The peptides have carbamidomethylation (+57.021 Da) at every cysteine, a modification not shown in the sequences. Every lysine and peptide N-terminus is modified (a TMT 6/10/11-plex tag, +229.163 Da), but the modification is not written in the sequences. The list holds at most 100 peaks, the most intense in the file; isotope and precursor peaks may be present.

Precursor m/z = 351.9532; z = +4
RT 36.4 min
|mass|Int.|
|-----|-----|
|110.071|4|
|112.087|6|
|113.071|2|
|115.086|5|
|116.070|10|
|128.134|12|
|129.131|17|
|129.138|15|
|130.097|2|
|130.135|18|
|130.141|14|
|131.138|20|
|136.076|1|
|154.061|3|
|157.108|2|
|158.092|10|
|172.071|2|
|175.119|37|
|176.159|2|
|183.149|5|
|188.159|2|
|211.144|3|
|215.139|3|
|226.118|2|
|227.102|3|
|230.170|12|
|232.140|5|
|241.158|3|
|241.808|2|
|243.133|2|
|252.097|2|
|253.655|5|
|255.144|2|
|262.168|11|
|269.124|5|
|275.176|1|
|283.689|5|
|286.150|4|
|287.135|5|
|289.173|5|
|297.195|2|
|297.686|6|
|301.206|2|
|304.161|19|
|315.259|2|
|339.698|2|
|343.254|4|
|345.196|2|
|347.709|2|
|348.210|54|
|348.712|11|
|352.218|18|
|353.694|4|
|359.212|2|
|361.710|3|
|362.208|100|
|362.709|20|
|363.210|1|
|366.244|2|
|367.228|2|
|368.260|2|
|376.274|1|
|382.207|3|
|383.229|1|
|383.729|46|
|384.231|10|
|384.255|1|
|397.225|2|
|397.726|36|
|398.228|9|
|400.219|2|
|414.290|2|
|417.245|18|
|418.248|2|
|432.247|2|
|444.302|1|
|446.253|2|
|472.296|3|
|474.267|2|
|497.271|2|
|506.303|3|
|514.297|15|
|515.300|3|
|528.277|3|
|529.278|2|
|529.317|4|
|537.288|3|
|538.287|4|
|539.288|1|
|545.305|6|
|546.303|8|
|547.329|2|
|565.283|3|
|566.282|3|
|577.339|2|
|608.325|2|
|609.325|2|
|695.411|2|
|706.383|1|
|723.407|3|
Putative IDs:
1. HRAEAPPLER, 99%
PTMs: only the fixed ones
Elemental formula: C58[13C]4H102N19[15N]O17
Calculated mass: 1403.7836 Da
Error: +0.0 ppm
Intensity explained: 62%
Cleavages seen: 9 of 9
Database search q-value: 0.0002
Taxon: Homo sapiens
Residues the ladder does not order: none
Ion assignments: 110.071 Imm-H, 112.087 Imm-R-NH3, 128.134 tag reporter, 129.131 tag reporter, 129.138 tag reporter, 130.135 tag reporter, 130.141 tag reporter, 131.138 tag reporter, 157.108 y1-H2O, 158.092 y1-NH3, 175.119 y1, 183.149 int(PL-CO), 211.144 int(PL), 215.139 int(LE-CO), 230.170 intact tag, 241.808 b4³⁺, 243.133 int(LE), 253.655 b2-NH3²⁺, 262.168 b2²⁺, 286.150 y2-H2O, 287.135 y2-NH3, 289.173 b3-NH3²⁺, 297.686 b3²⁺, 304.161 y2, 353.694 b4-NH3²⁺, 362.208 b4²⁺, 362.709 b4²⁺ 13C, 363.210 b4²⁺ 13C2, 367.228 b1, 397.726 b5²⁺, 398.228 b5²⁺ 13C, 400.219 y3-NH3, 417.245 y3, 418.248 y3 13C, 446.253 b6²⁺, 497.271 y4-NH3, 506.303 b2-NH3, 514.297 y4, 515.300 y4 13C, 577.339 b3-NH3, 695.411 a4, 706.383 b4-NH3, 723.407 b4

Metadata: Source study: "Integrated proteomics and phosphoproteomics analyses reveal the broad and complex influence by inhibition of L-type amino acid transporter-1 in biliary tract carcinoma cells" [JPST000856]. Sample: Homo sapiens. Four biliary tract cancer cell lines were treated with the LAT1-specific inhibitor JPH203 to examine changes in protein expression and phosphorylation signalling. Treated and control samples of each cell line were labelled with tandem mass tags and analysed as whole proteome and as IMAC-enriched phosphoproteome, each labelled set split into several fractions. Experimental condition: strain: KKU-100; material: biliary tract cancer cells; extract: whole proteome. enzyme=trypsin. What were the spectra measured on? Q Exactive.